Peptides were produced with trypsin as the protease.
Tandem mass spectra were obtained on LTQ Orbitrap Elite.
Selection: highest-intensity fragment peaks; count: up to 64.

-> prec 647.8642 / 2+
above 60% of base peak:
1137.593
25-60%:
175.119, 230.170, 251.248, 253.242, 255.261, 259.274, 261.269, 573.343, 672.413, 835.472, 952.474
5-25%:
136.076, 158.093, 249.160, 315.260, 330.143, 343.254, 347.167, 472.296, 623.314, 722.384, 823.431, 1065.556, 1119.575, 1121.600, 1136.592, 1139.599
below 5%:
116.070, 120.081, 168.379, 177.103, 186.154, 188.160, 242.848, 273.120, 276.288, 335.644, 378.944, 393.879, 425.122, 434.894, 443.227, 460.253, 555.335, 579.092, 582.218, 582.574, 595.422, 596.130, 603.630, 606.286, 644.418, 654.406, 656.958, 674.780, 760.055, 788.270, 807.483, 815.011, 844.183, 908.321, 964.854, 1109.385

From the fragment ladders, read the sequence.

Precursor: m/z 647.8642; charge: 2+; neutral mass: 1293.714 Da.

y ladder, read from the C-terminal end, beginning with water plus a proton (19.018):
y1 175.119: +156.101 = R
y3 347.167: +172.048 = a gap (could be D + G, in either order)
y4 460.253: +113.086 = L/I
y5 623.314: +163.061 = Y
y6 722.384: +99.070 = V
y7 823.431: +101.047 = T
y8 952.474: +129.043 = E
From the last y ion to the intact peptide (MH+): 342.25 = L/I with the terminal +229.16

Here is the b series, read from the N-terminus and starting from a proton (1.007):
b1 343.254: +342.247 = L/I with the terminal +229.16
b2 472.296: +129.042 = E
b3 573.343: +101.047 = T
b4 672.413: +99.070 = V
b5 835.472: +163.059 = Y

Partial sequence: (tmt)-LETVYL[172.048 Da]R. Any L could be I.

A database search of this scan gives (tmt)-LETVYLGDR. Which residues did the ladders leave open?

The gap of 172.048 is GD, calculated 172.048.
Whole peptide: calculated 1293.713 Da, measured 1293.714.

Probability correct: 0.99
Matched peaks:
m/z 136.076: Y immonium
m/z 158.093: y1-NH3
m/z 175.119: y1
m/z 230.170: cleaved tag
m/z 273.120: y2-NH3
m/z 315.260: a1
m/z 330.143: y3-NH3
m/z 343.254: b1
m/z 347.167: y3
m/z 443.227: y4-NH3
m/z 460.253: y4
m/z 472.296: b2
m/z 555.335: b3-H2O
m/z 573.343: b3
m/z 606.286: y5-NH3
m/z 623.314: y5
m/z 644.418: a4
m/z 654.406: b4-H2O
m/z 672.413: b4
m/z 722.384: y6
m/z 807.483: a5
m/z 823.431: y7
m/z 835.472: b5
m/z 952.474: y8